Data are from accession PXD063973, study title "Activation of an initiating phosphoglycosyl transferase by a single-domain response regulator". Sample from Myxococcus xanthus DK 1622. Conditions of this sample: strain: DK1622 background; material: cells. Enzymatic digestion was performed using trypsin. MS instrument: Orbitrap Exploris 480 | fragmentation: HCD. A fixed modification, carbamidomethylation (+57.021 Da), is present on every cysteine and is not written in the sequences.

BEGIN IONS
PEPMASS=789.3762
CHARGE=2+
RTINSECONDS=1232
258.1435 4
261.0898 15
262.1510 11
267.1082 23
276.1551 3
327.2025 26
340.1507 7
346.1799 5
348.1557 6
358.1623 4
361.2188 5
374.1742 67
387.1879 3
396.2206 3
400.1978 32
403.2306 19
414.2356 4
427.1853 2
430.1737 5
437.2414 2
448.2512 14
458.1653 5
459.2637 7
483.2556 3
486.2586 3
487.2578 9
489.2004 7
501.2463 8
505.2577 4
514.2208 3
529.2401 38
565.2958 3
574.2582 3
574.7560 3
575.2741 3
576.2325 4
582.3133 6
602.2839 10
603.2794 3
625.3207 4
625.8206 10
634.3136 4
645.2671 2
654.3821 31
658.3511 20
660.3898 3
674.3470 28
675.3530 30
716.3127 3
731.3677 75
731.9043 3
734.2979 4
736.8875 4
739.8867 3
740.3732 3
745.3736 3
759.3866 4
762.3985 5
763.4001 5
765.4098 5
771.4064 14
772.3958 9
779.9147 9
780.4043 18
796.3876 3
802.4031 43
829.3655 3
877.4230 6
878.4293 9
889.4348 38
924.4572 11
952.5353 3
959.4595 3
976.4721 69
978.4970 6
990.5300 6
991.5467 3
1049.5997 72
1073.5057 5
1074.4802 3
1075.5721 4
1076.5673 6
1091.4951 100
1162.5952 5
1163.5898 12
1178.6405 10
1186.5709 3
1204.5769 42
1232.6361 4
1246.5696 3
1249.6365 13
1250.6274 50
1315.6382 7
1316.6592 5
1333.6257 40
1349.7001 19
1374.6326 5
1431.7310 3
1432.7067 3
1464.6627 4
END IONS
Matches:
- LMEIDSSAGPESVSR (prob. 0.99)
Molecular formula: C64H108N18O26S | Monoisotopic mass: 1576.7403 Da | Bond coverage: 12 of 14 | Source protein: Serine/threonine protein kinase (MXAN_6570, Q1CY31) | Protein positions: 314-328 | Species: Myxococcus xanthus | Specificity: one end was not made by the enzyme | Order taken from the database: P10-E11, S14-R15
Peak annotations:
- 261.0898: int. ME
- 262.1510: y2+
- 340.1507: int. EID-H2O
- 346.1799: a3+
- 358.1623: int. EID
- 361.2188: y3+
- 374.1742: b3+
- 448.2512: y4+
- 459.2637: a4+
- 487.2578: b4+
- 489.2004: int. MEID
- 602.2839: b5+
- 674.3470: y6+
- 731.3677: y7+
- 802.4031: y8+
- 889.4348: y9+
- 976.4721: y10+
- 1091.4951: y11+
- 1186.5709: y12-H2O+
- 1204.5769: y12+
- 1333.6257: y13+
- 1464.6627: y14+